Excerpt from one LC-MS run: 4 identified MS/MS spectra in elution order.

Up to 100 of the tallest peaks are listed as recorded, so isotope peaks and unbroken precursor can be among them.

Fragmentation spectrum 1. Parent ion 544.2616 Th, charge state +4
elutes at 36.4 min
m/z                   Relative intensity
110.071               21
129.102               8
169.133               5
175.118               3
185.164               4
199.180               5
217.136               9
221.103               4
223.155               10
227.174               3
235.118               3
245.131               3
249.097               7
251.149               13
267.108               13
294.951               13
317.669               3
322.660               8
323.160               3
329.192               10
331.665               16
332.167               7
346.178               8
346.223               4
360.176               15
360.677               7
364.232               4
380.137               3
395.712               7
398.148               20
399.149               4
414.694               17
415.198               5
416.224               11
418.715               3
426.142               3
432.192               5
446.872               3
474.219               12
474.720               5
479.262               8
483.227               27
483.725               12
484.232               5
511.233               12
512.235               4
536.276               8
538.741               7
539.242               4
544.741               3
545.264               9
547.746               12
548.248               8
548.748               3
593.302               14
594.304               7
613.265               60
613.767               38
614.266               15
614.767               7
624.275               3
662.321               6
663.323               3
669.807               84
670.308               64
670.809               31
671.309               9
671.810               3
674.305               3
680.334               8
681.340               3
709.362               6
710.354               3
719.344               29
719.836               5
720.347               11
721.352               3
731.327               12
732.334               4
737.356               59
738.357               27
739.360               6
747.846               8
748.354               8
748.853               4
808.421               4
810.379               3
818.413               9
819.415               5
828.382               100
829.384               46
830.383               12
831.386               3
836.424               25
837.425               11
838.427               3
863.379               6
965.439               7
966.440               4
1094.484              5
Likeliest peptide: HILDGGSGVIMEHPGEESPGR
Probability: 99%
Modifications: none
Assigned peaks: y8 828.382, y12^2+ 669.807, y12^2+ M+1 670.308, y11^2+ 613.265, b8 737.356, y8 M+1 829.384, y11^2+ M+1 613.767, y12^2+ M+2 670.809, y13^2+ 719.344, y9^2+ 483.227, b8 M+1 738.357, b9 836.424, immonium H 110.071, internal MEH 398.148, y8^2+ 414.694, b7-H2O^2+ 331.665, y11^2+ M+2 614.266, b8-H2O^2+ 360.176, b6 593.302, b2 251.149, internal EH 267.108, internal IMEH 511.233, y9^2+ M+1 483.725, y8 M+2 830.383, y10^2+ 547.746, y7 731.327, y9-H2O^2+ 474.219, b9 M+1 837.425, y4 416.224, a2 223.155, y3 329.192, b9-H2O 818.413, y12^2+ M+3 671.309, internal IM-CO 217.136, b7 680.334, b5 536.276, b4 479.262, y14^2+ 747.846, y10^2+ M+1 548.248, y14^2+ M+1 748.354, y11^2+ M+3 614.767, internal EH-H2O 249.097, y10-H2O^2+ 538.741, y9 965.439, b7-H2O^2+ M+1 332.167, b8-H2O^2+ M+1 360.677, b6 M+1 594.304, b8 M+2 739.360, b7-H2O 662.321, a8 709.362, y8^2+ M+1 415.198, internal IL-CO 199.180, b9-H2O M+1 819.415, y9-H2O^2+ M+1 474.720, y10 1094.484, y10-H2O^2+ M+1 539.242, y14^2+ M+2 748.853, internal MEH M+1 399.149, b3 364.232, y7 M+1 732.334, b3-H2O 346.223, internal IMEH M+1 512.235, y9 M+1 966.440, y12^3+ 446.872, b7-H2O M+1 663.323, y6 674.305, internal IM 245.131, internal HP 235.118, y8-H2O 810.379, y1 175.118, internal MEH-H2O 380.137, b9 M+2 838.427, y10^2+ M+2 548.748, y8 M+3 831.386, b7 M+1 681.340, internal IL 227.174, b9^2+ 418.715

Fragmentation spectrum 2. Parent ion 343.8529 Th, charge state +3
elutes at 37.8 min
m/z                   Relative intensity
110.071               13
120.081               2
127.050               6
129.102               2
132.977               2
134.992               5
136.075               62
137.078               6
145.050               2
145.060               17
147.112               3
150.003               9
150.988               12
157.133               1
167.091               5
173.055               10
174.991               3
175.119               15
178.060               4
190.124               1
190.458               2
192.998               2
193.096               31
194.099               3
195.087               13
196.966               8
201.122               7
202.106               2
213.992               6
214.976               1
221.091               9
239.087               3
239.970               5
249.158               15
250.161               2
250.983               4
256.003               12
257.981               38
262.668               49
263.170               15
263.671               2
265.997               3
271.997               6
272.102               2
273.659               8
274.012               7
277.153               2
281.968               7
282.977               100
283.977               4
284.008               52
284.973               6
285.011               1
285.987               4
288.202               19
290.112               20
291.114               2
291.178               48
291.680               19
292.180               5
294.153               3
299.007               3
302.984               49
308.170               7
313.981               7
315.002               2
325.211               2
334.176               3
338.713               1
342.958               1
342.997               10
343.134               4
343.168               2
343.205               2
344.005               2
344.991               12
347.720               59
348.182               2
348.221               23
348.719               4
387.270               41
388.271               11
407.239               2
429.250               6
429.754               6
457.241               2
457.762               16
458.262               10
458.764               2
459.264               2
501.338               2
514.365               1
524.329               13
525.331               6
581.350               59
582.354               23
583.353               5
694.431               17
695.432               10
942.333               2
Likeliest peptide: N(deam)GYLGHVIR
Probability: 99%
Modifications: deamidation on N1
Assigned peaks: immonium Y 136.075, y5 581.350, y6^2+ 347.720, y4^2+ 262.668, y5^2+ 291.178, y3 387.270, internal GY-CO 193.096, y6^2+ M+1 348.221, y5 M+1 582.354, y2 288.202, y5^2+ M+1 291.680, a2 145.060, y6 694.431, y8^2+ 457.762, y4^2+ M+1 263.170, internal YL-CO 249.158, y1 175.119, immonium H 110.071, internal GH 195.087, y4 524.329, y3 M+1 388.271, y8^2+ M+1 458.262, b2 173.055, y6 M+1 695.432, internal GY 221.091, internal LGH 308.170, y7^2+ 429.250, y7^2+ M+1 429.754, y4 M+1 525.331, immonium Y M+1 137.078, internal GH-CO 167.091, y5 M+2 583.353, y5^2+ M+2 292.180, internal GY-CO M+1 194.099, internal GYL 334.176, internal GHV 294.153, internal YL-CO M+1 250.161, internal YL 277.153, internal LGHV 407.239, y8^2+ M+2 458.764, y4^2+ M+2 263.671

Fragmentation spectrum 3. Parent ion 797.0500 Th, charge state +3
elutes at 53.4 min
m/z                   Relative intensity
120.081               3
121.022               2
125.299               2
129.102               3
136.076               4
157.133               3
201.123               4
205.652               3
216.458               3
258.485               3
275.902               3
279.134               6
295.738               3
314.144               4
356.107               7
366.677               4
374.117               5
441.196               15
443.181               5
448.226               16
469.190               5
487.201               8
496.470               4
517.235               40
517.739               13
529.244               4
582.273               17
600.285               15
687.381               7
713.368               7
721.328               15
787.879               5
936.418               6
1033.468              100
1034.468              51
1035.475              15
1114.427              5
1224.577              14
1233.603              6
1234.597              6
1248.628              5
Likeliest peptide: EEDIILEGQQSLPSQASDWSR picked at isotope +1
Probability: 90%
Modifications: none
Assigned peaks: y9 1033.468, y9 M+1 1034.468, y9^2+ 517.235, b5-H2O 582.273, y3 448.226, y6 721.328, b5 600.285, y9 M+2 1035.475, b11-H2O 1224.577, y9^2+ M+1 517.739, b4 487.201, b3-H2O 356.107, b6 713.368, y8 936.418, b3 374.117, b4-H2O 469.190, internal GQQ 314.144, internal SL 201.123

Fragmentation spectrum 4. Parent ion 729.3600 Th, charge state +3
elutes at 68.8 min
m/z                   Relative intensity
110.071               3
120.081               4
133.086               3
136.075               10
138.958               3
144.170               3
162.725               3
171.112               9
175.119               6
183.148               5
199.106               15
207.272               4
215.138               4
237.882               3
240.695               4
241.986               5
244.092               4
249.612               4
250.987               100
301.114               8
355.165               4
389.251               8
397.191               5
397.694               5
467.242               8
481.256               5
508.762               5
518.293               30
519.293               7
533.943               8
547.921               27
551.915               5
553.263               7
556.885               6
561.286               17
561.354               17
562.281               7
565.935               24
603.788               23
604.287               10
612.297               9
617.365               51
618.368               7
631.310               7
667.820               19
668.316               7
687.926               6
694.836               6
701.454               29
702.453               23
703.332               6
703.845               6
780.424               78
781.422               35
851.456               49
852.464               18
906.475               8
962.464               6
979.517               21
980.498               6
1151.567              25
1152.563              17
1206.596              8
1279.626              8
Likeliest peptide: TPLDQHTLQGDQAYVETIR picked at isotope +1
Probability: 90%
Modifications: none
Assigned peaks: y6 780.424, y5 617.365, y7 851.456, y6 M+1 781.422, y4 518.293, y10 1151.567, b11^2+ 603.788, y8 979.517, b12^2+ 667.820, y7 M+1 852.464, y10 M+1 1152.563, b2 199.106, immonium Y 136.075, b11^2+ M+1 604.287, a2 171.112, b8 906.475, y11 1279.626, y3 389.251, internal QGD 301.114, b11 1206.596, y11-H2O^2+ 631.310, y4 M+1 519.293, b12^2+ M+1 668.316, y5 M+1 618.368, y1 175.119, b13-NH3^2+ 694.836, b13^2+ 703.332, b9-H2O^2+ 508.762, y8-H2O^2+ 481.256, b7^2+ 397.191, b7^2+ M+1 397.694, internal DQ 244.092, internal TL 215.138, immonium H 110.071

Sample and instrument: Material from Homo sapiens was analysed. Proteolysis: trypsin. Dissociation method: HCD.